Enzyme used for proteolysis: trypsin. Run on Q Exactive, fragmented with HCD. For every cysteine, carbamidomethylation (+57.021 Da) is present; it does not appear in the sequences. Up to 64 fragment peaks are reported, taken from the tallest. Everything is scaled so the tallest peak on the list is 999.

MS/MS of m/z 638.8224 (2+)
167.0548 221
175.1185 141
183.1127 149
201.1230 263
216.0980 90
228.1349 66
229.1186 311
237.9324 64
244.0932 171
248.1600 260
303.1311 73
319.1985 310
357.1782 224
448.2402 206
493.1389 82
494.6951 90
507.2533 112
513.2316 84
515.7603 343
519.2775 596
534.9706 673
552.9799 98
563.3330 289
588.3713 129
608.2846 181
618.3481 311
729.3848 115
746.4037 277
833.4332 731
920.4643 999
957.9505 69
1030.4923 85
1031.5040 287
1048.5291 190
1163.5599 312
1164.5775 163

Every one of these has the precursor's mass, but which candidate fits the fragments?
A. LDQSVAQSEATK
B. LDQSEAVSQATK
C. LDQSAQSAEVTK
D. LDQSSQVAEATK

Candidate D, LDQSSQVAEATK. Counting the matched b and y ions gives 9 for A, 8 for B, 7 for C and 12 for D.

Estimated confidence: very strong
Peak assignments: 201.12 [a2], 216.10 [int. QS], 228.13 [int. QV], 229.12 [b2], 244.09 [int. DQ], 248.16 [y2], 303.13 [int. QSS], 319.20 [y3], 357.18 [b3], 448.24 [y4], 513.23 [b5-H2O], 515.76 [y10-H2O++], 519.28 [y5], 618.35 [y6], 729.38 [y7-NH3], 746.40 [y7], 833.43 [y8], 920.46 [y9], 1031.50 [y10-NH3], 1048.53 [y10], 1163.56 [y11]